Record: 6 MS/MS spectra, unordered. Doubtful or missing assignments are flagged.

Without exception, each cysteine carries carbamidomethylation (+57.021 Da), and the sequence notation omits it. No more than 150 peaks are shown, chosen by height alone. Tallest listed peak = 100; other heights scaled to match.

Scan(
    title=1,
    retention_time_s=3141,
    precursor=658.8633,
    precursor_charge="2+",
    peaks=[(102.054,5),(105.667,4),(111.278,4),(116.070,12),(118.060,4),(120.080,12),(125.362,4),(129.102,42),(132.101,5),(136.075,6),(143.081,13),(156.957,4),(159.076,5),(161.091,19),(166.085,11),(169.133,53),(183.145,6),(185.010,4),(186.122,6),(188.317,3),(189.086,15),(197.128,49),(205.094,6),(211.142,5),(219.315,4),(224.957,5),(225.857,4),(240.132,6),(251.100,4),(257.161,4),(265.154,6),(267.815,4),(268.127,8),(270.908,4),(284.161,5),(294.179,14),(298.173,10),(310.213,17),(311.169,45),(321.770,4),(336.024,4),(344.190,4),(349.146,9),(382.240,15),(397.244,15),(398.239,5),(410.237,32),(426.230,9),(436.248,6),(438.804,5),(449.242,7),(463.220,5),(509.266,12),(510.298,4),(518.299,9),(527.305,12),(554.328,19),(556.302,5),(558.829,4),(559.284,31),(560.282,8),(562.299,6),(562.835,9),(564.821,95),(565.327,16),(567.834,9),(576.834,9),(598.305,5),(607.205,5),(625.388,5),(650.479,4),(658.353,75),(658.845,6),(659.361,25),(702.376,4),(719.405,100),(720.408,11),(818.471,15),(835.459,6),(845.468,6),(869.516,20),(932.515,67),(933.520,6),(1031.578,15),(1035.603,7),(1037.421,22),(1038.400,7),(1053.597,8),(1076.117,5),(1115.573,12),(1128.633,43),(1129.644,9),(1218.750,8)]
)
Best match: STPVNVPISQKF (99%)
Monoisotopic mass: 1315.7136 Da
Matched intensity: 48%
From protein: Programmed cell death 6-interacting protein (PDCD6IP, Q8WUM4)
Measured neutral mass: 1315.712 Da
Fragment annotation: y6 719.405, y10^2+ 564.821, y8 932.515, internal PVN 311.169, y10 1128.633, internal PVNV 410.237, internal PISQK 554.328, a2 161.091, internal VPI 310.213, y10^2+ iso1 565.327, y9 1031.578, b2 189.086, y7 818.471, internal VPIS 397.244, y2 294.179, imm. F 120.080, y4 509.266, y1 166.085, y6 iso1 720.408, internal TPV 298.173, internal PISQ 426.230, y10 iso1 1129.644, b3-H2O 268.127, y8 iso1 933.520, y10-NH3^2+ 556.302, y6-NH3 702.376, internal SQK 344.190

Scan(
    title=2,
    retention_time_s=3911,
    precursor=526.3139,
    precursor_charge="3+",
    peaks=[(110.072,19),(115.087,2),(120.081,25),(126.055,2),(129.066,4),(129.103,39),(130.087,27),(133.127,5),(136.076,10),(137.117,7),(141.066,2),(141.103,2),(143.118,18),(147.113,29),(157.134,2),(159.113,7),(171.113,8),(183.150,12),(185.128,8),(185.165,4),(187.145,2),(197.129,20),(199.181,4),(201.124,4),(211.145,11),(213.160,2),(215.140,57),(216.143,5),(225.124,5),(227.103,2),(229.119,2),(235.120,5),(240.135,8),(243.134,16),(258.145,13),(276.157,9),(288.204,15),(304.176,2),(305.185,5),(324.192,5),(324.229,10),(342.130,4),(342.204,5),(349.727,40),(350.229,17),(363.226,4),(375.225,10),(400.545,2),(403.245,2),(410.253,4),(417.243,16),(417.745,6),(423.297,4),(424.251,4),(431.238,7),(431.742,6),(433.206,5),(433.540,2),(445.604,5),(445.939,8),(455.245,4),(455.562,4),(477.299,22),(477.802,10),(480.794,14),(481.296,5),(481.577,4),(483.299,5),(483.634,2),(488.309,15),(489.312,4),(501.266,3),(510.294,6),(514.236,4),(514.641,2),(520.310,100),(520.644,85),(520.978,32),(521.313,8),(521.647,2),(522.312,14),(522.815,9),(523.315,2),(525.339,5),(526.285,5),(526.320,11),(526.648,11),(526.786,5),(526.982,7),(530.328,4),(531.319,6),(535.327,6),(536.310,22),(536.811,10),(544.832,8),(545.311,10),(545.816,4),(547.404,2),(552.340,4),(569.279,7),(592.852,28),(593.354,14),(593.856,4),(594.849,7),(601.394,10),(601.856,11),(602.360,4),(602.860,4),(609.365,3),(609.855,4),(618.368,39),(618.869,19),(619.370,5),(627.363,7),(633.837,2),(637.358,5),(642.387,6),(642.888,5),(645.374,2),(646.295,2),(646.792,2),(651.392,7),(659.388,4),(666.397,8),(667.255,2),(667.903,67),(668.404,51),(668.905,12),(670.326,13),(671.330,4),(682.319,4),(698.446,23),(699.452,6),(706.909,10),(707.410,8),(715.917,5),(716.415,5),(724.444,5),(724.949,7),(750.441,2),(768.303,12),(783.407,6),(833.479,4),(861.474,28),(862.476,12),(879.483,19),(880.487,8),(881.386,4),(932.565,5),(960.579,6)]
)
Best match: ELVFRPHPLLVEK (99%)
Monoisotopic mass: 1575.9137 Da
Matched intensity: 73%
From protein: E3 ubiquitin-protein ligase RING1 (RING1, Q06587)
Measured neutral mass: 1575.920 Da
Fragment annotation: precursor-H2O^3+ 520.310, precursor-H2O^3+ iso1 520.644, y11^2+ 667.903, a2 215.140, y11^2+ iso1 668.404, y6^2+ 349.727, y10^2+ 618.368, y1-H2O 129.103, precursor-H2O^3+ iso2 520.978, y1 147.113, b10-H2O^2+ 592.852, b7-H2O 861.474, y1-NH3 130.087, imm. F 120.081, y6 698.446, b9-H2O^2+ 536.310, y10^2+ iso1 618.869, b7 879.483, imm. H 110.072, y6^2+ iso1 350.229, b2 243.134, y4 488.309, b10-H2O^2+ iso1 593.354, y2-H2O 258.145, internal PL-CO 183.150, y11^2+ iso2 668.905, b7-H2O iso1 862.476, internal PL 211.145, b10^2+ 601.856, b9^2+ 545.311, internal PLL 324.229, y5 601.394, b12-H2O^2+ 706.909, y3 375.225, b9-H2O^2+ iso1 536.811, y2 276.157, y9^2+ 544.832, b12-H2O^2+ iso1 707.410, b7 iso1 880.487, y11^3+ iso1 445.939, precursor-H2O^3+ iso3 521.313, b11^2+ 651.392, b7-H2O^2+ 431.238, b5-H2O 627.363, y12^2+ iso1 724.949, y6 iso1 699.452, b7-H2O^2+ iso1 431.742, b11-H2O^2+ 642.387, b11-H2O^2+ iso1 642.888, y10^2+ iso2 619.370, b2-H2O 225.124, a2 iso1 216.143, y12^2+ 724.444, b12^2+ iso1 716.415, y11^3+ 445.604, b3 342.204, y12^3+ 483.299, internal PH 235.120, y8 932.565, b12^2+ 715.917, b3-H2O 324.192, b10-H2O^2+ iso2 593.856, internal PLLV 423.297, internal LV-CO 185.165, b10^2+ iso1 602.360, internal PLLVE 552.340, y10-NH3^2+ 609.855, y11-NH3^2+ 659.388, internal VE-CO 201.124, b9^2+ iso1 545.816, b10^2+ iso2 602.860, y4 iso1 489.312, y10-H2O^2+ 609.365, internal VE 229.119, internal LV 213.160, y12^3+ iso1 483.634, internal VFR 403.245, internal FR 304.176, b5 645.374

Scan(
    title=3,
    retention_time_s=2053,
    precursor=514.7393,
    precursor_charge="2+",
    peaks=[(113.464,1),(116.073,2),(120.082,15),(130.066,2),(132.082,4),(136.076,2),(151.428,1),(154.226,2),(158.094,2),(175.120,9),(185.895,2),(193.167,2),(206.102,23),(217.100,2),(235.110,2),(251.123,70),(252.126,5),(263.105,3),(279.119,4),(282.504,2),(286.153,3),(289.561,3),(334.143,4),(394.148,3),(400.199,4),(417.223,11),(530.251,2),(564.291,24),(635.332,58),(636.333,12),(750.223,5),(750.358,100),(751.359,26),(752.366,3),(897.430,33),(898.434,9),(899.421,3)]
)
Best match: MFDAFNQR (99%)
Monoisotopic mass: 1027.4546 Da
Matched intensity: 88%
From protein: Phagosome assembly factor 1 (PHAF1, Q9BSU1)
Measured neutral mass: 1027.464 Da
Fragment annotation: y6 750.358, a2 251.123, y5 635.332, y7 897.430, y6 iso1 751.359, y4 564.291, imm. F 120.082, y5 iso1 636.333, y3 417.223, y1 175.120, y7 iso1 898.434, a2 iso1 252.126, y3-NH3 400.199, b2 279.119, internal FDA 334.143, y2-NH3 286.153, b3 394.148, y6 iso2 752.366, internal FD 263.105, internal FD-CO 235.110, y1-NH3 158.094

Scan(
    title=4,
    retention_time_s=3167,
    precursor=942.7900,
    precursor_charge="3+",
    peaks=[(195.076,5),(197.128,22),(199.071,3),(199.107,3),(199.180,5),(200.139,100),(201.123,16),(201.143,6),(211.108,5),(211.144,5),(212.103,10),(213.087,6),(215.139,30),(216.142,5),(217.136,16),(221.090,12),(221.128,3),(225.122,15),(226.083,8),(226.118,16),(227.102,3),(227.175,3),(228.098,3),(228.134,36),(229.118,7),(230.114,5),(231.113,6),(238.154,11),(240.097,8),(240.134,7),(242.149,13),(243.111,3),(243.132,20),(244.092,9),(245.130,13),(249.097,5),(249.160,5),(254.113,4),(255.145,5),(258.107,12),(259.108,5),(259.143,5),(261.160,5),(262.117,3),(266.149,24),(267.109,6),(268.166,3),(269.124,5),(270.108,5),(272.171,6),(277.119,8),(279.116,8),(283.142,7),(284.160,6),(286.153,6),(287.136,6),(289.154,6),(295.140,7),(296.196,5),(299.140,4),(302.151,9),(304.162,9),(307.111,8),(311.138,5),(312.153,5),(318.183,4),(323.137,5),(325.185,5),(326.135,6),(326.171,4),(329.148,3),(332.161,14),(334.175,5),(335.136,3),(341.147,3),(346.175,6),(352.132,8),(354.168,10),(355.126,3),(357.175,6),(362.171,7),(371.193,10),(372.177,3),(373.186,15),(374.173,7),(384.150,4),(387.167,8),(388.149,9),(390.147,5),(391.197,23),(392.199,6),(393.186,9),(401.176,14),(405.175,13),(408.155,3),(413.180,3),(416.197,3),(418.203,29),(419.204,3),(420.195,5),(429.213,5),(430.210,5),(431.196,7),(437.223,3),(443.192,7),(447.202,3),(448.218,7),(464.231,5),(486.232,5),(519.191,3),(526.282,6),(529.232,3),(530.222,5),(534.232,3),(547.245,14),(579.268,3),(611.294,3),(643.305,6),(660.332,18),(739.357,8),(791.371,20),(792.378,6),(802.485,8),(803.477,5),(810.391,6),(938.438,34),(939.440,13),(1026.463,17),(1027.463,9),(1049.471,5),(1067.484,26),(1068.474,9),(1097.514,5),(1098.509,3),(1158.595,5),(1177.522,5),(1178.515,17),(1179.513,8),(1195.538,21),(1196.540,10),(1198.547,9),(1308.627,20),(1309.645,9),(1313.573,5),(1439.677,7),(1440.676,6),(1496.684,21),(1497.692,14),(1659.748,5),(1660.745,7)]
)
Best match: ARVAWAQRN[Deamidated]LYGMLQEFMLENER (30%); or ARVAWAQ[Deamidated]RNLYGMLQEFMLENER (30%); or AR[Deamidated]VAWAQRNLYGMLQEFMLENER (15%); or ARVAWAQRNLYGMLQEFMLENER with an M+1 precursor (10%)
From protein: Kinesin-like protein KIF12 (KIF12, Q96FN5)
Measured neutral mass: 2825.348 Da
Fragment annotation (top candidate): y7 938.438, y3 418.203, y8 1067.484, y12 1496.684, y9 1195.538, y10 1308.627, y6 791.371, y5 660.332, y9-NH3 1178.515, y4 547.245, y3-NH3 401.176, y12 iso1 1497.692, y7 iso1 939.440, internal QEF 405.175, y9 iso1 1196.540, internal LQE 371.193, internal GML 302.151, y2 304.162, internal QEF-H2O 387.167, y9-NH3 iso1 1179.513, internal YGM 352.132, y11 1439.677, internal MLE 374.173, y13 iso1 1660.745, internal FML 392.199, y2-H2O 286.153, internal LEN 357.175, y2-NH3 287.136, y5-NH3 643.305, y6 iso1 792.378, y11 iso1 1440.676, y8-H2O 1049.471, y13 1659.748, internal LYG 334.175, internal GMLQ 430.210, internal EFM-H2O 390.147, y4-NH3 530.222, y9-H2O 1177.522, y4-H2O 529.232, internal EFM 408.155, y3 iso1 419.204

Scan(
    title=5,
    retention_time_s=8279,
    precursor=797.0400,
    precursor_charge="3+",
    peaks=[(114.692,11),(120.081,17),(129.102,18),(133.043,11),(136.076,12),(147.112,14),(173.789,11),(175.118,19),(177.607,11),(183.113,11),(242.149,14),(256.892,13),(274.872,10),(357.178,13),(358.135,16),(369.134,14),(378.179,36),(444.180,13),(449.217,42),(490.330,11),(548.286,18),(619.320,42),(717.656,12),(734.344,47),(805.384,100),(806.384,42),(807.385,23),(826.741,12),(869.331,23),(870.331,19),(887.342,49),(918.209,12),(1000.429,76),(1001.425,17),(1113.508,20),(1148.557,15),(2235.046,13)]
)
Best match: ACHLSCSALLQDNIADAVACAK with an M+1 precursor (65%); or ACHLSCSALLQDN[Deamidated]IADAVACAK (10%); or ACHLSCSALLQ[Deamidated]DNIADAVACAK (10%)
From protein: Lysozyme C (LYZ, P61626)
Measured neutral mass: 2388.098 Da (M+1 peak)
Fragment annotation (top candidate): y8 805.384, b9 1000.429, b8 887.342, y7 734.344, y6 619.320, y4 449.217, y8 iso1 806.384, y3 378.179, y8 iso2 807.385, b8-H2O 869.331, b10 1113.508, b8-H2O iso1 870.331, y5 548.286, y1-H2O 129.102, b9 iso1 1001.425, internal QDN 358.135, y1 147.112, internal LQ 242.149, b3 369.134, internal LQD 357.178, b8^2+ 444.180, imm. C(cam) 133.043

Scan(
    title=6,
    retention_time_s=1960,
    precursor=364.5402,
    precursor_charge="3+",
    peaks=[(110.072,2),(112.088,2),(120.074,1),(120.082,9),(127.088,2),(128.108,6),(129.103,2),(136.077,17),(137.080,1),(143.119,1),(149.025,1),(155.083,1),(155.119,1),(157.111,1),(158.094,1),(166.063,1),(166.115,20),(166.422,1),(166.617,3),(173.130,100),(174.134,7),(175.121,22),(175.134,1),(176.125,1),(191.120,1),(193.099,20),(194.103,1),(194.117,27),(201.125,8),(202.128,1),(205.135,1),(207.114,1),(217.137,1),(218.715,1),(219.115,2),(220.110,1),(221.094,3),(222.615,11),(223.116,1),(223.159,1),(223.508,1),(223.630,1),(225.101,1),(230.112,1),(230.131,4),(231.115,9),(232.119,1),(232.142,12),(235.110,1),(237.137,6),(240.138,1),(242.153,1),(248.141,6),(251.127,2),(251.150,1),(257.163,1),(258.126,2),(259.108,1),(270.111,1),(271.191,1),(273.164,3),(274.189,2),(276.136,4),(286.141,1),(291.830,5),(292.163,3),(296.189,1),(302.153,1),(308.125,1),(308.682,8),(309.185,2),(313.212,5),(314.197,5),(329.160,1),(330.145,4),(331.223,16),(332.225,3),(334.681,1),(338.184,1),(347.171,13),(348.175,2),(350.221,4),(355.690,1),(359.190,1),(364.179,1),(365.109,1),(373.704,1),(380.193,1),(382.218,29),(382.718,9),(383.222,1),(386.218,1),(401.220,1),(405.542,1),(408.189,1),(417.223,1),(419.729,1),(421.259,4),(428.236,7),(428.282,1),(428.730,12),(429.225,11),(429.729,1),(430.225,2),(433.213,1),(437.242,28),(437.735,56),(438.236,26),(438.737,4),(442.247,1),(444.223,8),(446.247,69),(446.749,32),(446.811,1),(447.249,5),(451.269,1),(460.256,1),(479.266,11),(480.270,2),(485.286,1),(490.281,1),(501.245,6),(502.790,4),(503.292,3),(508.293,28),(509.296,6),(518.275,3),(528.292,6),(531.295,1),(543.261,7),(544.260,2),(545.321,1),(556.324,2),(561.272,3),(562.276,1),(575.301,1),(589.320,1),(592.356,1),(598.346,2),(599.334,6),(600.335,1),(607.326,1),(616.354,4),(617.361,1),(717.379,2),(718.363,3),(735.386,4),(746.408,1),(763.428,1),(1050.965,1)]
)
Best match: SIQFAVDRR (99%)
Monoisotopic mass: 1090.5883 Da
Matched intensity: 60%
From protein: BTB/POZ domain-containing protein 6 (BTBD6, Q96KE9)
Measured neutral mass: 1090.599 Da
Fragment annotation: a2 173.130, y3 446.247, y7-NH3^2+ 437.735, y6^2+ 382.218, y7-H2O^2+ 437.242, y7-NH3^2+ iso1 438.236, y1 175.121, y2^2+ 166.115, y2 331.223, y3-NH3 429.225, imm. F 120.082, y6^2+ iso1 382.718, y5^2+ 308.682, b2 201.125, y3-H2O 428.236, a2 iso1 174.134, internal QF-CO 248.141, y4-NH3 528.292, y5-NH3 599.334, y2-NH3 314.197, y3 iso1 447.249, y2-H2O 313.212, y8^2+ 502.790, y7-NH3^2+ iso2 438.737, y5 616.354, internal QF 276.136, y8^2+ iso1 503.292, y2 iso1 332.225, y4^2+ 273.164, y2^2+ iso1 166.617, imm. R-NH3 112.088, internal FA 219.115, y5^2+ iso1 309.185, y5-H2O 598.346, y3-NH3 iso1 430.225, internal FA-CO 191.120, y1-NH3 158.094, y5-NH3 iso1 600.335, internal FAVD 433.213, y4 545.321, internal AVD 286.141, y6^2+ iso2 383.222, y5 iso1 617.361, y6-NH3 746.408, internal IQFA 460.256, y3^2+ 223.630, internal IQ 242.153, internal AVDR 442.247, y6 763.428, y6-NH3^2+ 373.704, y1-H2O 157.111, y1 iso1 176.125, b2 iso1 202.128

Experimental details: This sample is of Homo sapiens origin. The data were collected using HCD fragmentation.